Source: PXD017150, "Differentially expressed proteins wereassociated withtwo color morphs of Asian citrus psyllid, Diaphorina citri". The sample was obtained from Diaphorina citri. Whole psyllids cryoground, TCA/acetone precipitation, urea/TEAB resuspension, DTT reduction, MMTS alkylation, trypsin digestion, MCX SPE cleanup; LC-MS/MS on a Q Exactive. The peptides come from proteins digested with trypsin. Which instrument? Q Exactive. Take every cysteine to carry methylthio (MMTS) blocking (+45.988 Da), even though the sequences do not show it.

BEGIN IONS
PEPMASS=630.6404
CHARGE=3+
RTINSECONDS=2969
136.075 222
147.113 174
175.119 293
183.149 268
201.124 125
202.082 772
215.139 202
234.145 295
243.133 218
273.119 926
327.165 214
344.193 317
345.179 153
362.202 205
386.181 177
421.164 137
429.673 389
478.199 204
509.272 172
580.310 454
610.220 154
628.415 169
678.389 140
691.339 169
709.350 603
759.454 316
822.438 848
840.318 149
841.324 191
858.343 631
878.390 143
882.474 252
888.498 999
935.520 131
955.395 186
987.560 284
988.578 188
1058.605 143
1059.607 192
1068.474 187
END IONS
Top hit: TFHENNDPILEAFQSK
Match probability: 0.99
Could also be: n/a
Modified residues: none
Formula: C84H124N22O28
Calculated monoisotopic mass: 1888.8955 Da
Mass error: +2.0 ppm
Bonds covered: 10 of 15
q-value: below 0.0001
Species: Diaphorina citri
Measured neutral mass: 1888.899 Da
Residues the ladder does not order: T1-H3, E4-D7
Matched peaks: 147.113 [y1], 215.139 [int LE-CO], 234.145 [y2], 243.133 [int LE], 344.193 [y3-H2O], 345.179 [y3-NH3], 362.202 [y3], 386.181 [b3], 421.164 [b7-NH3(2+)], 429.673 [b7(2+)], 478.199 [b8(2+)], 509.272 [y4], 580.310 [y5], 691.339 [y6-H2O], 709.350 [y6], 822.438 [y7], 840.318 [b7-H2O], 858.343 [b7], 935.520 [y8], 955.395 [b8], 1068.474 [b9]